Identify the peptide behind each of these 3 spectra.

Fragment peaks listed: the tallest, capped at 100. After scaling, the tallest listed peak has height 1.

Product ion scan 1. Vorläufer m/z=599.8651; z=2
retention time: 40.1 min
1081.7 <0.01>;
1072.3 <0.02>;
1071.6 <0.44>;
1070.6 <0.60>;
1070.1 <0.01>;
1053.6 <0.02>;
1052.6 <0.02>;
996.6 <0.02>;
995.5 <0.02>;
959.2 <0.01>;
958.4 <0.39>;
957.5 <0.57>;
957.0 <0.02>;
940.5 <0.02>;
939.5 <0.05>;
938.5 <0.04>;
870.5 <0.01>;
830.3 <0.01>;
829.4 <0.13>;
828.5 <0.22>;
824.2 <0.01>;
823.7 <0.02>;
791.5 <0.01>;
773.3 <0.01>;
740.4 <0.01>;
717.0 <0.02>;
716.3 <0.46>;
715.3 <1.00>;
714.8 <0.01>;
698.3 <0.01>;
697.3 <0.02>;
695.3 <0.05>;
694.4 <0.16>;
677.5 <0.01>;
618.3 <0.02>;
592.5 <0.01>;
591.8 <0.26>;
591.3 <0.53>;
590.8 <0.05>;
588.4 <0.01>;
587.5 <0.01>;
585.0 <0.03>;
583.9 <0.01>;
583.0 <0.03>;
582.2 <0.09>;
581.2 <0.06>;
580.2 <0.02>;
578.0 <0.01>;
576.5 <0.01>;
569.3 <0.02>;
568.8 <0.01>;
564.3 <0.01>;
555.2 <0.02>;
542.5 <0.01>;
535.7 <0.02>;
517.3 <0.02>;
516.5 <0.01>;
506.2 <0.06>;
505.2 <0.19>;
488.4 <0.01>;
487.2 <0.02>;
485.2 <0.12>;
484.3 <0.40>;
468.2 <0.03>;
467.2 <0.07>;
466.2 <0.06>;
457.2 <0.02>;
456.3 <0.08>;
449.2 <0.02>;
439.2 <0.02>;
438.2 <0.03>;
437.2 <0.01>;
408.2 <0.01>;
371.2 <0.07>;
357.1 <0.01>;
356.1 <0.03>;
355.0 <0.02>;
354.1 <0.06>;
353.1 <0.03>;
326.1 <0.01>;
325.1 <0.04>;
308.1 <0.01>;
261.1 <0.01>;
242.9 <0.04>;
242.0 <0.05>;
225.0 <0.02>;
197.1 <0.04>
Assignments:
mz,ion
242.0,b2
353.1,b3-H2O
354.1,b3-NH3
371.2,b3
456.3,a4
466.2,b4-H2O
467.2,b4-NH3
468.2,b4-NH3+i
484.3,b4
485.2,b4+i
487.2,y5-H2O
505.2,y5
506.2,y5+i
535.7,y10²⁺
581.2,b5
590.8,parent-H2O²⁺
591.8,parent-NH3²⁺
618.3,y6
694.4,b6
695.3,b6+i
697.3,y7-H2O
698.3,y7-H2O+i
715.3,y7
716.3,y7+i
828.5,y8
829.4,y8+i
938.5,b8
939.5,y9-H2O
957.5,y9
958.4,y9+i
995.5,b9
996.6,b9+i
1070.6,y10
1071.6,y10+i
Match: KIEIPLPFGGK, firm
Modifications: none; Protein match: Apolipoprotein B-100 (APOB, P04114); Residues whose order the peaks leave open: P7-F8, G10-K11

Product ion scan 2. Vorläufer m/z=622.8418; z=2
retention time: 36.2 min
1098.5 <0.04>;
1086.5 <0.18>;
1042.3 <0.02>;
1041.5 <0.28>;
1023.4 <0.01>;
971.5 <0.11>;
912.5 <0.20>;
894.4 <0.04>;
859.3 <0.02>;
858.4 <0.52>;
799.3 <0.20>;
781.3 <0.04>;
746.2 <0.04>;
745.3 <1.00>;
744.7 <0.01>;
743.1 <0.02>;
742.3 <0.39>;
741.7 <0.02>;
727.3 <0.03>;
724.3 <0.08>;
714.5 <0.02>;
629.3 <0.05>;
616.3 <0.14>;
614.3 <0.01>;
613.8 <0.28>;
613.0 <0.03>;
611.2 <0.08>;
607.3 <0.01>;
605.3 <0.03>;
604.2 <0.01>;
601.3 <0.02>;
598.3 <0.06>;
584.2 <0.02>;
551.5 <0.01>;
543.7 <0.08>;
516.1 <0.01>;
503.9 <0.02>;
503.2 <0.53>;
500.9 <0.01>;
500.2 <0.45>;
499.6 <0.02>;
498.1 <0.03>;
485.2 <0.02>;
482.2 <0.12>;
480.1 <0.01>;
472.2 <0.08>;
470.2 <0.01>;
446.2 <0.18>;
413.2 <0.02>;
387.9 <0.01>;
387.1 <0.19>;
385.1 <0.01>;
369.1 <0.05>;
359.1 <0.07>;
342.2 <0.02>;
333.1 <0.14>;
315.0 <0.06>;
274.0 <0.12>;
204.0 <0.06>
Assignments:
mz,ion
204.0,y2
274.0,b3
315.0,y3-H2O
333.1,y3
359.1,a4
369.1,b4-H2O
387.1,b4
446.2,y4
472.2,a5
482.2,b5-H2O
500.2,b5
503.2,y5
543.7,y10²⁺
598.3,y6-H2O
601.3,a6
611.2,b6-H2O
613.8,parent-H2O²⁺
616.3,y6
629.3,b6
724.3,b7-H2O
727.3,y7-H2O
742.3,b7
745.3,y7
746.2,y7+i
781.3,b8-H2O
799.3,b8
858.4,y8
859.3,y8+i
894.4,b9-H2O
912.5,b9
971.5,y9
1023.4,b10-H2O
1041.5,b10
1086.5,y10
1098.5,b11
Match: SADLIEIGLEGK, firm
Modifications: none; Protein match: Apolipoprotein B-100 (APOB, P04114); Residues whose order the peaks leave open: S1-A2

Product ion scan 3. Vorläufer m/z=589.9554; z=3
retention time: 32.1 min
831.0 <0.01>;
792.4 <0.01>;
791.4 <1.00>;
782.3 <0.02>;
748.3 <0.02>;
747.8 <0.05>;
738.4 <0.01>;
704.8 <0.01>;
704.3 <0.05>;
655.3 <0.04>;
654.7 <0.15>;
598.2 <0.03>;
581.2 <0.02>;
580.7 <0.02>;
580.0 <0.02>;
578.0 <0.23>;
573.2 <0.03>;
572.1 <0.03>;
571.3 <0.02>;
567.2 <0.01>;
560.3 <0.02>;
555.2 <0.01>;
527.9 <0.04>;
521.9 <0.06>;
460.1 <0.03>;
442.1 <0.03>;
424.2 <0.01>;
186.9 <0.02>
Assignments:
mz,ion
460.1,b5
527.9,y15³⁺
598.2,y11²⁺
654.7,y12²⁺
704.3,y13²⁺
747.8,y14²⁺
791.4,y15²⁺
Match: SVSSVLPGCAEPWNHGK, good
Modifications: none; Protein match: Immunoglobulin heavy constant alpha 1 (IGHA1, P01876); Residues whose order the peaks leave open: S1-V2, P7-K17

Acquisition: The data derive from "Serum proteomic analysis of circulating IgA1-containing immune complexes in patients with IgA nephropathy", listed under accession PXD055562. Sample: Homo sapiens. Protease for the digest: trypsin. The peptides were measured on LTQ Orbitrap Velos. Fragment tolerance: 0.5 m/z.